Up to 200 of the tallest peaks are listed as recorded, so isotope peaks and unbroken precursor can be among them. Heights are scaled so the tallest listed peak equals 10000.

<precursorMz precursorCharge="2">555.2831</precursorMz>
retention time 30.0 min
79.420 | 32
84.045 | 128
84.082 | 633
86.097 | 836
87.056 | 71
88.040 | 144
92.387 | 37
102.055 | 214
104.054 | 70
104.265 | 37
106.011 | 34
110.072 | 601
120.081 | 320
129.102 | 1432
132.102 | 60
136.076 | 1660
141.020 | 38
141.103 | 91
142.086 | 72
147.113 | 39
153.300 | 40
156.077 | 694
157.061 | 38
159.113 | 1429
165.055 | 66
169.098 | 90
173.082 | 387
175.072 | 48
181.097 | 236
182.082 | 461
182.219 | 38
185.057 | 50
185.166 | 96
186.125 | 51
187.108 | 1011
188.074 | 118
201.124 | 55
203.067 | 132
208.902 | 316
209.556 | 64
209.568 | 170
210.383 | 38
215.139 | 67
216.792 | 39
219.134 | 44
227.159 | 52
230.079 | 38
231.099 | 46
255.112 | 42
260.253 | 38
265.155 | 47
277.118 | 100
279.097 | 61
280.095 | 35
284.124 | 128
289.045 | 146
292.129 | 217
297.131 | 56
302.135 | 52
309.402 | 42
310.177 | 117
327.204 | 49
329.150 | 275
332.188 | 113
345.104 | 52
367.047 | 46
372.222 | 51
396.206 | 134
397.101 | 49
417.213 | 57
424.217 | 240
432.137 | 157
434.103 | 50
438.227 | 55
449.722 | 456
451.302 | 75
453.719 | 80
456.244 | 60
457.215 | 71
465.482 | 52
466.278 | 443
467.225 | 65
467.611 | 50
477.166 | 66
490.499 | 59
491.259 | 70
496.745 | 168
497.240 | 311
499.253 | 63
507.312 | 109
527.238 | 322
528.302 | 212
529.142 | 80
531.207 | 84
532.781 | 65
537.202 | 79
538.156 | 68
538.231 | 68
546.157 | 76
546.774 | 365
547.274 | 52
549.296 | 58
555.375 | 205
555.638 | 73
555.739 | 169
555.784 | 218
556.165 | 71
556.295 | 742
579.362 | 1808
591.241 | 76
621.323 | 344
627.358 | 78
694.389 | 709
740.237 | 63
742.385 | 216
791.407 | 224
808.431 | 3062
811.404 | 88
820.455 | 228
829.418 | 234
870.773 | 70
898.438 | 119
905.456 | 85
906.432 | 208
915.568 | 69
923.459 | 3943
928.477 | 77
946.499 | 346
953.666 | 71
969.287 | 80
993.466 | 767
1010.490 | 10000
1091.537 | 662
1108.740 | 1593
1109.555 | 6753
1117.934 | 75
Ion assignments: y(8) at 1010.490; precursor at 1109.555; y(7) at 923.459; y(6) at 808.431; y(4) at 579.362; imm. Y at 136.076; a(2) at 159.113; b(2) at 187.108; imm. L/I at 86.097; y(8)-17 at 993.466; y(5) at 694.389; imm. K-17 at 84.082; y(1) at 182.082; y(3) at 466.278; precursor-17^2 at 546.774; y(8)-17^2 at 497.240; y(6)-17 at 791.407; y(7)-17 at 906.432; y(8)-18^2 at 496.745; internal-SDND at 432.137; imm. D at 88.040; y(6)-17^2 at 396.206; internal-SD at 203.067; b(3)-18 at 284.124; y(2) at 310.177; b(2)-18 at 169.098; y(7)-18 at 905.456; b(5) at 531.207; y(7)-17^2 at 453.719; b(8) at 928.477; imm. N at 87.056; precursor-17^2 13C at 547.274; internal-DND at 345.104; b(3) at 302.135; internal-SD-18 at 185.057; internal-SD-28 at 175.072; internal-DN at 230.079
Putative peptide: VSDNDIRKY 0.99
Molecular formula: C47H76N14O17
Monoisotopic mass: 1108.5513 Da
Explained intensity: 70%
Bonds covered: 8 of 8
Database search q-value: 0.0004
Organism: Homo sapiens
Observed mass: 1108.552 Da
Order taken from the database: none

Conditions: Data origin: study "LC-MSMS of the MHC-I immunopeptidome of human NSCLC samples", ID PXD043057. Species of origin: Homo sapiens. Recorded for this sample: material: lung tumor tissue; clinical group: non-small cell lung carcinoma; extract: MHC class I immunoprecipitation (W6/32), eluted peptides. Protease digestion: not performed. Run on orbitrap.